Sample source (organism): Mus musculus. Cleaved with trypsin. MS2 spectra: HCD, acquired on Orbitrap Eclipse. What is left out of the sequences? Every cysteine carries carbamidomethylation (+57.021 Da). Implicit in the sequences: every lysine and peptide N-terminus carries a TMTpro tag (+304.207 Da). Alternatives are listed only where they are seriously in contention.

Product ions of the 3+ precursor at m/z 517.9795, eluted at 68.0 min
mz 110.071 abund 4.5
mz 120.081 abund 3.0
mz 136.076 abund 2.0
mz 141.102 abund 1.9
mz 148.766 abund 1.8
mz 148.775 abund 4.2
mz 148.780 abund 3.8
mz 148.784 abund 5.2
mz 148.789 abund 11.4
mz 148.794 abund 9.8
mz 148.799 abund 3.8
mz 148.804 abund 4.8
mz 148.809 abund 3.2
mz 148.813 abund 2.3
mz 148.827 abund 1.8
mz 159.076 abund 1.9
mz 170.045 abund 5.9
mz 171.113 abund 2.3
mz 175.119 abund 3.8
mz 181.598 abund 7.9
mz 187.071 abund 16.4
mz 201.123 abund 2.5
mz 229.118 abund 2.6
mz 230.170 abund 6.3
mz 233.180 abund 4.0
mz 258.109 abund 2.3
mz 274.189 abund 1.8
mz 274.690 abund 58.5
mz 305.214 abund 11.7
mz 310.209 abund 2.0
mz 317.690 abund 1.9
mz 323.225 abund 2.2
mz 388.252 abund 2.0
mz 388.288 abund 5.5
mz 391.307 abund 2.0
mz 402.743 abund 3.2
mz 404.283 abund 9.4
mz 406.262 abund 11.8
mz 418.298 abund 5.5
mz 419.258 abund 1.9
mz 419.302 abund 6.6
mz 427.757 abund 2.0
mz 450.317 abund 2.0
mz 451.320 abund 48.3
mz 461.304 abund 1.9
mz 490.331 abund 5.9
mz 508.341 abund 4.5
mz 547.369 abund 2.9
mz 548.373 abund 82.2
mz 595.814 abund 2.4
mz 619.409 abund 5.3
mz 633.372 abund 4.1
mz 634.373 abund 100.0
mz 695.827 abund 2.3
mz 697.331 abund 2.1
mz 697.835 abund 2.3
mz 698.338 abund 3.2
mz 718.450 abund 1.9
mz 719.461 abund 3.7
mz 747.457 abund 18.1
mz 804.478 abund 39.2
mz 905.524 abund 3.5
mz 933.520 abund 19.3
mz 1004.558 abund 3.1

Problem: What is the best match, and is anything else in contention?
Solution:
1) TIDIGEAPK: 99%

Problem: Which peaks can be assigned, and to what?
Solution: 634.373 [b3+] | 548.373 [y2+] | 274.690 [y2++] | 451.320 [y1+] | 804.478 [b5+] | 933.520 [b6+] | 747.457 [b4+] | 187.071 [internal-GE] | 406.262 [b1+] | 305.214 [intact tag] | 619.409 [y3+] | 719.461 [a4+] | 905.524 [a6+] | 1004.558 [b7+] | 229.118 [internal-ID] | 201.123 [internal-ID-CO] | 258.109 [internal-GEA] | 171.113 [internal-IG] | 310.209 [y3++] | 159.076 [internal-GE-CO]

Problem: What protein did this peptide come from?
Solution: Transmembrane emp24 domain-containing protein 2 (Tmed2, Q9R0Q3), residues 109 to 117.

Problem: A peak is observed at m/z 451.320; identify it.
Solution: The peak at m/z 451.320 is assigned to y1+, which represents the last residue (K), charge 1+.

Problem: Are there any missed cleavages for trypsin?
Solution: Missed cleavages: none.

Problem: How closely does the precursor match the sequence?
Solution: Referenced to the computed m/z of 517.9794, the error is +0.1 ppm.